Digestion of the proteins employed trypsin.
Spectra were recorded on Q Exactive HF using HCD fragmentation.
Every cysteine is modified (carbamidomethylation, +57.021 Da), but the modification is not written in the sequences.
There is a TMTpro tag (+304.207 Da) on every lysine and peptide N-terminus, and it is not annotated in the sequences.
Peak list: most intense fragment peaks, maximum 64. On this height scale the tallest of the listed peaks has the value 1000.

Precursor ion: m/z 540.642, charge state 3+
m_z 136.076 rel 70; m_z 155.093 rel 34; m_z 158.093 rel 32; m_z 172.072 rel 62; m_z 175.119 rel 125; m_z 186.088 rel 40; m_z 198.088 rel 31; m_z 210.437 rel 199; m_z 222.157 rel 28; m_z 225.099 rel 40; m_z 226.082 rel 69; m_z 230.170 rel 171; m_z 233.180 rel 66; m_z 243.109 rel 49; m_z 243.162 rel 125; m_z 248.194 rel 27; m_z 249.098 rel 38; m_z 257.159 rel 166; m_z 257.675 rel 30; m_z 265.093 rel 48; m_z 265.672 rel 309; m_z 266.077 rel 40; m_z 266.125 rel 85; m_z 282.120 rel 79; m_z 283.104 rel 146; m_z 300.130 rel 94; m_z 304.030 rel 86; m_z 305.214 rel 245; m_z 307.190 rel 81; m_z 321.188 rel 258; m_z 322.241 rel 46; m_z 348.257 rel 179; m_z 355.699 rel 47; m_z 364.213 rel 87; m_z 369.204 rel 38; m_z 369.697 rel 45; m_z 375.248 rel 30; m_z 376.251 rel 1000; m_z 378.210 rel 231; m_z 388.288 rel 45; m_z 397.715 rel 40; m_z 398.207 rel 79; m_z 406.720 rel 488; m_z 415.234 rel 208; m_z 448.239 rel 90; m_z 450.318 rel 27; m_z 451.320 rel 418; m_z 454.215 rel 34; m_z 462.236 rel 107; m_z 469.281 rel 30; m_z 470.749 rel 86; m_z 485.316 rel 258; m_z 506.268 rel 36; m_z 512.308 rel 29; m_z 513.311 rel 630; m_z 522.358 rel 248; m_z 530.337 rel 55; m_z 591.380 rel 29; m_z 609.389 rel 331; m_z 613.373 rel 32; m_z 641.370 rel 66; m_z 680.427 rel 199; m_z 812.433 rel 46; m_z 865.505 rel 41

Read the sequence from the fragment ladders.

The precursor is at m/z 540.642, its charge is 3+, and its neutral mass is 1618.904 Da.

y-ion ladder, read starting at the C-terminus, from H2O plus a proton (19.018):
y1 451.320: +432.302 = K(+304.21)
y2 522.358: +71.038 = A
y3 609.389: +87.031 = S
y4 680.427: +71.038 = A
y6 865.505: +185.078 = a gap that fits A + N, or G + Q (order open)
Difference between MH+ and the last y ion: 754.41 = an unresolved gap

Stepping through the b ions from the N-terminus, beginning from a proton (1.007):
b1 376.251: +375.244 = A with the terminal +304.21
b2 513.311: +137.060 = H
b3 641.370: +128.059 = Q
b5 812.433: +171.063 = a gap that fits G + N (order open)

Across the two ladders, b 641.370 to the complement of y 865.505: 114.04 = N
Across the two ladders, b 812.433 to the complement of y 865.505: 57.02 = G
Across the two ladders, b 812.433 to the complement of y 680.427: 128.06 = Q

The peptide in the match is AHQNGQASAK, at 1618.904 Da by calculation.

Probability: 0.99
Assignments:
y1: 451.320
y2: 522.358
y3: 609.389
y4: 680.427
y6: 865.505
b1: 376.251
b2: 513.311
b2^2+: 257.159
b3: 641.370
b3^2+: 321.188
b4^2+: 378.210
b5: 812.433
b5^2+: 406.720
b6^2+: 470.749
b7^2+: 506.268
y3-H2O: 591.380
b4-H2O^2+: 369.204
b4-NH3^2+: 369.697
b5-H2O^2+: 397.715
b5-NH3^2+: 398.207
b6-NH3^2+: 462.236
a1: 348.257
a2: 485.316
a3: 613.373
GQ-CO internal: 158.093
NG internal: 172.072
GQ internal: 186.088
QN internal: 243.109
HQ internal: 266.125
QNG internal: 300.130
tag ion: 305.214